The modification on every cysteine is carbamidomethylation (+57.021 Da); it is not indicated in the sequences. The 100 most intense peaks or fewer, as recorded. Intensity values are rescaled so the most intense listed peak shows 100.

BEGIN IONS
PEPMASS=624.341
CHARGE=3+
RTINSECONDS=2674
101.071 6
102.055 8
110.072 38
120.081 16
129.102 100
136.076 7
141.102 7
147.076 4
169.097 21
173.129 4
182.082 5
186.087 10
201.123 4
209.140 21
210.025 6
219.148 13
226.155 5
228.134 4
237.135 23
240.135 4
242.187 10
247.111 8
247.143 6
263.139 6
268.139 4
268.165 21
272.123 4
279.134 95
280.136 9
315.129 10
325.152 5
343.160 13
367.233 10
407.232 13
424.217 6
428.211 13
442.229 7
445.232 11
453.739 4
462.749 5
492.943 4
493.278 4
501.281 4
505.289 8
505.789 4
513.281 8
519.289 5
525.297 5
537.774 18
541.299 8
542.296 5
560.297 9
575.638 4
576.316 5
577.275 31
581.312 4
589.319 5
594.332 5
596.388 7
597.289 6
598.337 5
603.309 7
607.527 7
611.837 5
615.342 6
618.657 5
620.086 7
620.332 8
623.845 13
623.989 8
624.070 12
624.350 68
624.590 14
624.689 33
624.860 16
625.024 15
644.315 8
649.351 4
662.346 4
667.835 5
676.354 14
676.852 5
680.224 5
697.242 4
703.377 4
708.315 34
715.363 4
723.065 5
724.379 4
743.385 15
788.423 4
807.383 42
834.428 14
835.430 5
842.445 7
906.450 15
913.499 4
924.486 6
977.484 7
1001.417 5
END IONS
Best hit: HVTKQTTQINAELKPY 99%
Calculated mass: 1869.9949 Da; Cleavages seen: 11 of 15; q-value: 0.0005; Protein match: Oxidoreductase NAD-binding domain-containing protein 1 (OXNAD1, Q96HP4); Species: Homo sapiens; Precursor neutral mass: 1870.001 Da
Fragment annotation:
| m/z | ion |
|---|---|
| 279.134 | y2 |
| 110.072 | Imm-H |
| 237.135 | b2 |
| 209.140 | a2 |
| 676.354 | b12^2+ |
| 834.428 | y7 |
| 407.232 | y3 |
| 315.129 | internal-NAE |
| 280.136 | y2 isotope |
| 102.055 | Imm-E |
| 136.076 | Imm-Y |
| 603.309 | b11-NH3^2+ |
| 924.486 | b8 |
| 101.071 | Imm-Q |
| 611.837 | b11^2+ |
| 676.852 | b12^2+ isotope |
| 835.430 | y7 isotope |
| 594.332 | b5 |
| 462.749 | b8^2+ |
| 667.835 | b12-NH3^2+ |
| 576.316 | b10^2+ |
| 519.289 | b9^2+ |
| 618.657 | p-NH3^3+ |
| 182.082 | y1 |
| 724.379 | b13-NH3^2+ |
| 453.739 | b8-H2O^2+ |
| 649.351 | y5 |
| 703.377 | y12^2+ |
| 788.423 | b14-NH3^2+ |

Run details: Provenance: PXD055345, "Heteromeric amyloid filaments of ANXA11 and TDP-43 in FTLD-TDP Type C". The origin of the sample is Homo sapiens. The sample: material: prefrontal cortex, sarkosyl-insoluble filament extract; clinical group: FTLD-TDP type C; extract: sarkosyl-insoluble, chymotrypsin digest; fraction: 4. Proteolytic enzyme: chymotrypsin. Tandem mass spectra were obtained on Q Exactive Plus by means of HCD fragmentation.